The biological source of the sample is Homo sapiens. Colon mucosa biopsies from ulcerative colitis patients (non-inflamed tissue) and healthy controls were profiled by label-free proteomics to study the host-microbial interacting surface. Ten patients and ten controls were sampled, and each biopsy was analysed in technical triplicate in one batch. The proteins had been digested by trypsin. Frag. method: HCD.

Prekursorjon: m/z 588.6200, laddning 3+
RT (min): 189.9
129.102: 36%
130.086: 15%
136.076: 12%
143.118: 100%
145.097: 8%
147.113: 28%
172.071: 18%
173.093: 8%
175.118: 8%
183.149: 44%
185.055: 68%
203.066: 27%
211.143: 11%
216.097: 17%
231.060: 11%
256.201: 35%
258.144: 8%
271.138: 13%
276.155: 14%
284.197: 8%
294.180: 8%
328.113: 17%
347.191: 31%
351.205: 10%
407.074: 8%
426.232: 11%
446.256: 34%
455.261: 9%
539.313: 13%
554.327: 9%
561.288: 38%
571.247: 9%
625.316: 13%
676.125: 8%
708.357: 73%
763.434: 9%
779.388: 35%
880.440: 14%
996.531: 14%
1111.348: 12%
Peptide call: DDPLTNLNTAFDVAEK via the M+1 peak
Reliability: strong
Modified residues: none | Backbone bonds with an ion: 10 of 15 | Taxon: Homo sapiens | Stretches of unproven order: L4-N8
Peak identities: y1 (147.113); y2 (276.155); y3 (347.191); y4 (446.256); y5 (561.288); y6 (708.357); y7 (779.388); y8 (880.440); b2 (231.060); b3 (328.113); y1-H2O (129.102); y1-NH3 (130.086); y2-H2O (258.144); a2 (203.066); internal PLTN (426.232); internal PLTNL (539.313)